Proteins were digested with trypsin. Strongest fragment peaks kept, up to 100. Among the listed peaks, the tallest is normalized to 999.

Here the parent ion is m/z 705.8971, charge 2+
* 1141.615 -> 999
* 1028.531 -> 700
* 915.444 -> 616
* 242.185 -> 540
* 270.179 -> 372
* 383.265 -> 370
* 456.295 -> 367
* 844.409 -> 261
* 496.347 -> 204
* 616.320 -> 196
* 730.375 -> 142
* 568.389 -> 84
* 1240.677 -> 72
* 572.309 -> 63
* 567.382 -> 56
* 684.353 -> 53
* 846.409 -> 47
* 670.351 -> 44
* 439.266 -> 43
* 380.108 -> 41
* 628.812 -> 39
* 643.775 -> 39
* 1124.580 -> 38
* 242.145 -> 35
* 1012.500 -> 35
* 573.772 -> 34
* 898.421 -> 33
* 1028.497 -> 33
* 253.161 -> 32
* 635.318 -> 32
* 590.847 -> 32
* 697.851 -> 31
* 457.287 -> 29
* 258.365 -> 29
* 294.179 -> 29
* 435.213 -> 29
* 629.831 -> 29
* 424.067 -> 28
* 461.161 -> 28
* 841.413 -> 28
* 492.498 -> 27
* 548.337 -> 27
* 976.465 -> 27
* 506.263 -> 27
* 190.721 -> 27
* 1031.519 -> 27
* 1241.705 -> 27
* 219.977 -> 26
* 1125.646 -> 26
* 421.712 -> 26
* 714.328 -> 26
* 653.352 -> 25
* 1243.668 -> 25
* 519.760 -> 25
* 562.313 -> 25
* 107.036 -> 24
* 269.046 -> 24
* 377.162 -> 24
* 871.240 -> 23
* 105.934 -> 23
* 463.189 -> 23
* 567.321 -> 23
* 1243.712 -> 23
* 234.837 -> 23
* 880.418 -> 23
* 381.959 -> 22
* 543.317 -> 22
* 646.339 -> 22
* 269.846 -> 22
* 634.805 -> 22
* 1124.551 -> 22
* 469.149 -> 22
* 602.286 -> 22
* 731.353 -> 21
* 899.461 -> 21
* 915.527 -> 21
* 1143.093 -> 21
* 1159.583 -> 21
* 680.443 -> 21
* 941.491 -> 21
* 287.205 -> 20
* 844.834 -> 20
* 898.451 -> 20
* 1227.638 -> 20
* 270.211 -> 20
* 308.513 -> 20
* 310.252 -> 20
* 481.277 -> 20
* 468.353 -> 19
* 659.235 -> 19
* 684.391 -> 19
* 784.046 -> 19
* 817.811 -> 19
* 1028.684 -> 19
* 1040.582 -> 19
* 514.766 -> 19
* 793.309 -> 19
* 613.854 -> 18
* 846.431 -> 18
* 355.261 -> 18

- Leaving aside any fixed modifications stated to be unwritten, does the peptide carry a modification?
  Yes, this peptide has carbamidomethylation on the N-terminus and carbamidomethylation on C8.

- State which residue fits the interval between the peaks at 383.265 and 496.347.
  Measured gap 113.082 versus residue mass 113.084: a match to leucine or isoleucine (L/I).

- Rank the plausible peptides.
  [+57.0215]-LVILANNC[+57.0215]PALR
Chance of being right: 90%

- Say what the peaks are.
  1141.615 y10, 1028.531 y9, 915.444 y8, 242.185 a2, 270.179 b2, 383.265 b3, 456.295 y4, 844.409 y7, 496.347 b4, 616.320 y5, 730.375 y6, 1240.677 y11, 567.382 b5, 439.266 y4-NH3, 1124.580 y10-NH3, 898.421 y8-NH3, 506.263 y9-NH3^2, 468.353 a4, 514.766 y9^2

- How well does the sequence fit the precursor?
  The mass error is -1.2 ppm, as the calculated m/z is 705.8979.

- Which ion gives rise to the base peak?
  Ion: y10. m/z: 1141.615. Corresponds to the last 10 residues (ILANNCPALR), charge 1+.

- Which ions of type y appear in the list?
  y4, y5, y6, y7, y8, y9, y10 and y11.